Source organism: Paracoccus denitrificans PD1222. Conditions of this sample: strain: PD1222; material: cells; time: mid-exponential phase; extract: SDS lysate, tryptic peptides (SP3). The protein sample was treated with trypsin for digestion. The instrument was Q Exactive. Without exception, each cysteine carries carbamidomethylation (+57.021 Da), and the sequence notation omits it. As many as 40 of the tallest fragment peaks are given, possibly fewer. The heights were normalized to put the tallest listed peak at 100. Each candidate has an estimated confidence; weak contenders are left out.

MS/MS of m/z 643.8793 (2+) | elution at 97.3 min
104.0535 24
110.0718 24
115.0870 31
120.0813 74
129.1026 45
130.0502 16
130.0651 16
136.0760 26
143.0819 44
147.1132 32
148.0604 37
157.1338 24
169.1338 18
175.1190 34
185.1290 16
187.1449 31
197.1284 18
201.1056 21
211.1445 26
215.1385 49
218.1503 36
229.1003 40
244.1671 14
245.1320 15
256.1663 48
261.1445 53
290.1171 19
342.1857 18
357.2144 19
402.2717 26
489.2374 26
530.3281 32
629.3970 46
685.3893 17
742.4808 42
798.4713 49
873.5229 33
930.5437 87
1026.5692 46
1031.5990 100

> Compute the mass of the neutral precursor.
1285.744 Da, i.e. (m/z − 1.00728) × 2.

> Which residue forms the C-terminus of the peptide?
K (lysine).

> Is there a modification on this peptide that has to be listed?
Modifications to report: none.

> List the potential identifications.
AAITGMLVQALAK [very strong]

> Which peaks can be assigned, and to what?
{"y_1": 147.1132, "y_2": 218.1503, "y_4": 402.2717, "y_5": 530.3281, "y_6": 629.3970, "y_7": 742.4808, "y_8": 873.5229, "y_9": 930.5437, "y_10": 1031.5990, "b_2": 143.0819, "b_3": 256.1663, "b_4": 357.2144, "y_1-H2O": 129.1026, "a_2": 115.0870, "int AI-CO": 157.1338, "int AI": 185.1290, "int IT-CO": 187.1449, "int IT-H2O": 197.1284, "int IT": 215.1385, "int ML": 245.1320, "int TGM": 290.1171, "immonium M": 104.0535}

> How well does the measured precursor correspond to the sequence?
The error is +1.0 ppm, given a calculated m/z of 643.8787.

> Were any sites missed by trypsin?
Zero.

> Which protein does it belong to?
Biotin transporter (Pden_5033, A1BC49), residues 159 to 171.

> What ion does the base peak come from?
mz=1031.5990; ion=y_10; description=the last 10 residues (TGMLVQALAK), charge 1+